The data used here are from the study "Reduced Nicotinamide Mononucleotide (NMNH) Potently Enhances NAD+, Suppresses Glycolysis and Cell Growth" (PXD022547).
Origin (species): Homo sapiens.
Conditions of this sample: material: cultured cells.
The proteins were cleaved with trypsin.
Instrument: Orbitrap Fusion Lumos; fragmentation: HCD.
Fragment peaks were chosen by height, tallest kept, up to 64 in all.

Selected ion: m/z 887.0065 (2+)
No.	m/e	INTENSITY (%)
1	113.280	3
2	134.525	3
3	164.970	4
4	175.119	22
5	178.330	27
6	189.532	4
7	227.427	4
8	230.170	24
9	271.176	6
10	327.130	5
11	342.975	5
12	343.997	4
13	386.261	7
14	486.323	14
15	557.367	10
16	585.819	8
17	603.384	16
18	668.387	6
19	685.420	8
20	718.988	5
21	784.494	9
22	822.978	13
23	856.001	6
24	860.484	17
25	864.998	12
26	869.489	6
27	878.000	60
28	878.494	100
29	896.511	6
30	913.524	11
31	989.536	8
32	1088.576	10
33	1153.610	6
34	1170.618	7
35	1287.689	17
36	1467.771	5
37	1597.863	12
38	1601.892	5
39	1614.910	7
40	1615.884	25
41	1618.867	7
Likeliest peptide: QK[+229.1629]AQVEQELTTLR
Assignment confidence: 0.99
Chemical formula: C73[13C]4H134N21[15N]O25
Calculated monoisotopic mass: 1771.9995 Da
Error: -0.6 ppm
Bond coverage: 8 of 12
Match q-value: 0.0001
Protein match: Plectin (PLEC, Q15149)
Residues: 2317-2329
Taxon: Homo sapiens
Measured neutral mass: 1771.998 Da
Stretches of unproven order: Q7-E8, L9-L12
Assigned peaks: 175.12 is y_1, 603.38 is y_5, 860.48 is y_7, 989.54 is y_8, 1287.69 is y_11, 822.98 is y_12²⁺, 486.32 is b_2, 557.37 is b_3, 685.42 is b_4, 784.49 is b_5, 913.52 is b_6, 1170.62 is b_8, 585.82 is b_8²⁺, 271.18 is y_2-NH3, 668.39 is b_4-NH3, 896.51 is b_6-NH3, 1153.61 is b_8-NH3, 878.00 is precursor-H2O²⁺, 878.49 is precursor-NH3²⁺, 230.17 is whole tag